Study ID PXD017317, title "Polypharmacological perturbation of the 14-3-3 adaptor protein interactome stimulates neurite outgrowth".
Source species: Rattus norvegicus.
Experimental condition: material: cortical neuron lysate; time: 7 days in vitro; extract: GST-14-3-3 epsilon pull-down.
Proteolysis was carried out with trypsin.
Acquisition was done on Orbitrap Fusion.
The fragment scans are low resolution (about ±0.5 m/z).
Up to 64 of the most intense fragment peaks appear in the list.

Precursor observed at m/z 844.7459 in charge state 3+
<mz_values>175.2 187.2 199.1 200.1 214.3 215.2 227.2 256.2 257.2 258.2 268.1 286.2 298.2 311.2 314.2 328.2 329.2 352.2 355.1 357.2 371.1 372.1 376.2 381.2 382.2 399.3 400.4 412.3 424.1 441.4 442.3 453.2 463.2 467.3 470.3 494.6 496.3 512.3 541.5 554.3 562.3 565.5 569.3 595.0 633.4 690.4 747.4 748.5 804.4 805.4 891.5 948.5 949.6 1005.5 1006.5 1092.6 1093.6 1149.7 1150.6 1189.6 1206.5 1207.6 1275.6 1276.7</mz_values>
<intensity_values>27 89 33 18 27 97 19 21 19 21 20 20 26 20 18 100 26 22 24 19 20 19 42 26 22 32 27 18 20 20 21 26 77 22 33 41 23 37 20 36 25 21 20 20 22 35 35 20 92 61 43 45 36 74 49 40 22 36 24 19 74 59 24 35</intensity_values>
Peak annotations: y1 +R = 175.2, y4 +GGS = 376.2, y5 +S = 463.2, y7 +GI = 633.4, y8 +G = 690.4, y9 +G = 747.4, y10 +G = 804.4, y11 +S = 891.5, y12 +G = 948.5, y13 +G = 1005.5, y14 +S = 1092.6, y15 +G = 1149.7, y16 +G = 1206.5, b2 +TL = 215.2, b3 +L = 328.2, b4 +L = 441.4, b5 +A = 512.3, y16-H2O 2+ = 595.0, b6-H2O = 565.5, a2 = 187.2, y9 isotope = 748.5, y10 isotope = 805.4, y13 isotope = 1006.5, y14 isotope = 1093.6, y15 isotope = 1150.6, y16 isotope = 1207.6
Sequences that fit:
* TLLLAAAEGAAAGSEGGSGGSGGGGISGGSR (almost certain)
Modified residues: none
Elemental formula: C101H170N34O42
Monoisotopic mass: 2531.2212 Da
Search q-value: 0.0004
Source protein: Proline rich 36 (Prr36, D3ZUH5)
Species: Rattus norvegicus
Residues whose order the peaks leave open: T1-L2, A6-E15, G25-I26, G28-S30